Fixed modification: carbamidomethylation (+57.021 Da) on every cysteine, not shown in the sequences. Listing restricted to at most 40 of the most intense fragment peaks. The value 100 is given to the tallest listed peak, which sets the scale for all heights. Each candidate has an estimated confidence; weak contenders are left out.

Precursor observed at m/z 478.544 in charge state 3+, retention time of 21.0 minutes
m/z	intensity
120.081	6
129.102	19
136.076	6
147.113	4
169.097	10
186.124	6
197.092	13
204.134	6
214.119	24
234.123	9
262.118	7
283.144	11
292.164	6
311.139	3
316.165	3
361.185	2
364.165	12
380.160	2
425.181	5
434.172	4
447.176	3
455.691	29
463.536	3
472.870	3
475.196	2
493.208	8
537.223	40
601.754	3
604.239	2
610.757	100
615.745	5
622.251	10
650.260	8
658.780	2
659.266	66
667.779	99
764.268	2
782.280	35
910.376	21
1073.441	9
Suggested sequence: VNFYKCEECGK - 0.99
Molecular formula: C61H92N16O20S2
Explained peaks: 147.113 y(1), 204.134 y(2), 364.165 y(3), 493.208 y(4), 622.251 y(5), 782.280 y(6), 910.376 y(7), 455.691 y(7)^2+, 1073.441 y(8), 537.223 y(8)^2+, 610.757 y(9)^2+, 667.779 y(10)^2+, 214.119 b(2), 361.185 b(3), 615.745 b(9)^2+, 129.102 y(1)-H2O, 475.196 y(4)-H2O, 604.239 y(5)-H2O, 764.268 y(6)-H2O, 447.176 y(7)-NH3^2+, 601.754 y(9)-H2O^2+, 659.266 y(10)-NH3^2+, 197.092 b(2)-NH3, 186.124 a(2), 472.870 precursor-NH3^3+, 234.123 int. NF-CO, 262.118 int. NF, 283.144 int. FY-CO, 292.164 int. YK, 311.139 int. FY, 425.181 int. NFY, 120.081 immonium F, 136.076 immonium Y

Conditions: Conditions of this sample: run type: standard. The experiment used HCD for fragmentation. Sample: chemically synthesised peptides.